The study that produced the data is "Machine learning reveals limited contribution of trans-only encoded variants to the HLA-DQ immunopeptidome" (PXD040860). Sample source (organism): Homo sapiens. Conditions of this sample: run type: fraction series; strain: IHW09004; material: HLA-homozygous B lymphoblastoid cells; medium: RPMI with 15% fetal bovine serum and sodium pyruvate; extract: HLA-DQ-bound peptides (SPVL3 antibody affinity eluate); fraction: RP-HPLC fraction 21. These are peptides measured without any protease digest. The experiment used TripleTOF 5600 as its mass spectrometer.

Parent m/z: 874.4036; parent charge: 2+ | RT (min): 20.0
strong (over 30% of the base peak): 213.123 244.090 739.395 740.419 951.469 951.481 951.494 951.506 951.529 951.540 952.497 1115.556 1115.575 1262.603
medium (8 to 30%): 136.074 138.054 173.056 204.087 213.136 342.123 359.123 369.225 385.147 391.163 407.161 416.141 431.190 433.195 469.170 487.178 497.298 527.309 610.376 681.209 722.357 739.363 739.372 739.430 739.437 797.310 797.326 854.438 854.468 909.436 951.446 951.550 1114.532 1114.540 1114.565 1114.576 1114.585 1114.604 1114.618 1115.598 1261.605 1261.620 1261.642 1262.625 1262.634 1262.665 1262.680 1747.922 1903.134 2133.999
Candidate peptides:
1. DGADGAFYPDEIQRPP (confidence 99%)
Modified residues: none | Chemical formula: C77H110N20O27 | Monoisotopic mass: 1746.7849 Da | Explained intensity: 27% | Cleavages seen: 11 of 15 | From protein: Tax1-binding protein 1 (TAX1BP1, Q86VP1) | Species: Homo sapiens | Neutral mass: 1746.793 Da
Annotated peaks:
| m/z | ion |
|---|---|
| 136.074 | imm(Y) |
| 173.056 | b2 |
| 213.123 | y2 |
| 244.090 | b3 |
| 359.123 | b4 |
| 369.225 | y3 |
| 391.163 | int(DGAF) |
| 416.141 | b5 |
| 469.170 | b6-H2O |
| 487.178 | b6 |
| 610.376 | y5 |
| 739.372 | int(PDEIQR) |
| 797.310 | b8 |
| 854.438 | y7 |
| 951.494 | y8 |
| 1114.565 | y9 |
| 1261.620 | y10 |
| 1262.625 | y10 isotope |